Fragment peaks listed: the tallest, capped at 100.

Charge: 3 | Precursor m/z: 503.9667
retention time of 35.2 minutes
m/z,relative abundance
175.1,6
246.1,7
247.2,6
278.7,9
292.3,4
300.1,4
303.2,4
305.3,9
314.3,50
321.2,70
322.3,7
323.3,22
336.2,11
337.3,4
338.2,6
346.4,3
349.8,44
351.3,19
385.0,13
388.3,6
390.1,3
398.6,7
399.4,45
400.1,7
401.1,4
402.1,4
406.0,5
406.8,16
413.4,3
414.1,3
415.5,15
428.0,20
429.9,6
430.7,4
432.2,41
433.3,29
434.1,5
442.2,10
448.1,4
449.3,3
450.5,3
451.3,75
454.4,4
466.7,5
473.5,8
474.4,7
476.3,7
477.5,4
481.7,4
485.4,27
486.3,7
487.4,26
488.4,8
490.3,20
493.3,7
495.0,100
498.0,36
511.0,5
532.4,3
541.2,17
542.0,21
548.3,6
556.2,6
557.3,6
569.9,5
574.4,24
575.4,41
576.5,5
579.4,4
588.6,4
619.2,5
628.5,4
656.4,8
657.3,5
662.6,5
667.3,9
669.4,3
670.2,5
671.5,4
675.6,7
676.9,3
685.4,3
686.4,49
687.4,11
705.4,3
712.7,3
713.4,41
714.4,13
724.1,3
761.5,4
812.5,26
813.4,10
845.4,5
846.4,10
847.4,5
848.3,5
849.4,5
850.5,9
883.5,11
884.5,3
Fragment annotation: {"b3++": 314.3, "b5++": 399.4, "b4++": 349.8, "y7": 713.4, "p-H2O+++": 498.0, "b7++": 485.4, "y8": 812.5, "b8++": 542.0, "b6++": 428.0, "b2": 490.3, "y5": 541.2, "y8++": 406.8, "y7 iso1": 714.4, "y9": 883.5, "y9++": 442.2, "y8 iso1": 813.4, "y6": 656.4, "y1": 175.1, "y9 iso1": 884.5}
Match: K(tmtpro)GHAVGDIPGVR [low, 45%]; or (tmtpro)-KGHAVGDIPGVR [low, 40%]
Organism: Homo sapiens

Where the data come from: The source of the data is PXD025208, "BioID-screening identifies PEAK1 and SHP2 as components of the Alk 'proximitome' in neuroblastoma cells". Species: Homo sapiens. Experimental condition: strain: neuroblastoma cell line expressing inducible ALK-BirA*; material: cells; extract: streptavidin pull-down of biotinylated proteins. Peptides were generated by digestion with trypsin. Fragmentation by CID; spectra measured on Orbitrap Fusion Lumos. Fragment masses are of low resolution, good to about 0.5 m/z.